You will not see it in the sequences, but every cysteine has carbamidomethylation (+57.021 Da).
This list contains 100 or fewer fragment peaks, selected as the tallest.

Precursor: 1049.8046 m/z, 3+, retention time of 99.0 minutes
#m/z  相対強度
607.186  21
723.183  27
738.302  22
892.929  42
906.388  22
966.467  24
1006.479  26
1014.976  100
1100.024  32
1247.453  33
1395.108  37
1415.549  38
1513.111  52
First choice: [Acetyl]-GS[Phospho]PEDDLIGIPFPDHSSELLSCLNEQR
Posterior probability: 60%
Peaks accounted for:
723.183: b6+
738.302: b7-H3PO4+
892.929: y15++
966.467: y16++
1006.479: y17-NH3++
1014.976: y17++
1100.024: y19++

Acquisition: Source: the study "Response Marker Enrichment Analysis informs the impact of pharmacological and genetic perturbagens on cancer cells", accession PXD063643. Species: Homo sapiens. Sample details: strain: MV4-11; material: acute myeloid leukaemia cell line cells; health: acute myeloid leukaemia; treatment: cytarabine; dose: 2 µM; time: 24 h; extract: phosphopeptide enrichment (TiO2). The protease here was trypsin. The mass spectrometer used for acquisition was Q Exactive.